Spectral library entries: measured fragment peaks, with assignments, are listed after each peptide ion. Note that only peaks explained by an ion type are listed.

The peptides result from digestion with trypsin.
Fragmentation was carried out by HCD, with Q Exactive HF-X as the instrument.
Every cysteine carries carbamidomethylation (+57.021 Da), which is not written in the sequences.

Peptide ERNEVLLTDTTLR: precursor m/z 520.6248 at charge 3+
102.057 6 a1
175.122 24 y1
265.125 7 b4++
288.207 7 y2
389.261 25 y3
490.306 56 y4
501.247 7 a4
514.623 7 parent-H2O+++
529.244 66 b4
605.334 56 y5
628.314 82 b5
706.383 100 y6
713.405 20 a6
741.399 93 b6
801.456 15 y7-H2O
819.468 39 y7
826.489 7 a7
854.485 18 b7
914.543 8 y8-H2O
932.554 11 y8
Match probability: 99%

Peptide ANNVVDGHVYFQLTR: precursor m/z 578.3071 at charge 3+
110.073 37 H immonium
120.083 100 F immonium
136.078 18 Y immonium
169.063 23 b2-NH3
175.122 24 y1
186.090 46 b2
186.126 21 y3-H2O++
195.091 10 GH internal
214.122 11 NV internal
229.097 8 NN internal
237.138 10 HV internal
283.109 12 b3-NH3
300.135 22 b3
310.118 13 DGH internal
381.193 12 b4-H2O
389.257 8 y3
409.191 17 VDGH internal
517.317 9 y4
532.294 12 y8++
560.805 15 y9++
618.322 19 y10++
664.388 22 y5
667.856 36 y11++
717.391 14 y12++
774.415 12 y13++
827.453 63 y6
926.523 34 y7
1235.640 11 y10
Match probability: 99%